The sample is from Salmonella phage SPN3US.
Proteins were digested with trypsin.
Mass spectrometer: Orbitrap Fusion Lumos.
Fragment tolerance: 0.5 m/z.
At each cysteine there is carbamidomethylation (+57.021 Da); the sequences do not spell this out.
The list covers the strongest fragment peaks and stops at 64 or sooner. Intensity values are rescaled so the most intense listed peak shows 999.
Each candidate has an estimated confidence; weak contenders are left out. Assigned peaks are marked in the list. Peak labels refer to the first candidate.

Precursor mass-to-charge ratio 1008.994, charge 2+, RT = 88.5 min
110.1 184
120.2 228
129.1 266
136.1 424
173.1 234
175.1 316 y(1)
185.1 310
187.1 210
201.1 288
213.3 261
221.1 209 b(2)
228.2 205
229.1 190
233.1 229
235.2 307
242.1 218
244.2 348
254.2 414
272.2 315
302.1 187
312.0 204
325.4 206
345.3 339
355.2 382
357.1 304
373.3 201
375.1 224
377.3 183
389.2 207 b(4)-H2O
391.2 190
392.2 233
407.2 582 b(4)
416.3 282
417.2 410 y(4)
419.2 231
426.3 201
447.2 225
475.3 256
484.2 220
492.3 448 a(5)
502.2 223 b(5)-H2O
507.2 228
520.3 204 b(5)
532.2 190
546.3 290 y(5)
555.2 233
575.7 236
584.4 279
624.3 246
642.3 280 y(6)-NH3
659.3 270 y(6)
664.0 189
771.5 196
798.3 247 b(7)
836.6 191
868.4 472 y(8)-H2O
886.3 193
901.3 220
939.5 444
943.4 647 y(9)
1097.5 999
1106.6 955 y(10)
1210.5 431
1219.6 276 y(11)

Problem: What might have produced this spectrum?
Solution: YGADIYDIYGQVIEGQGR
Match probability: 0.99

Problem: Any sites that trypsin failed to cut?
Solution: Missed sites: 0.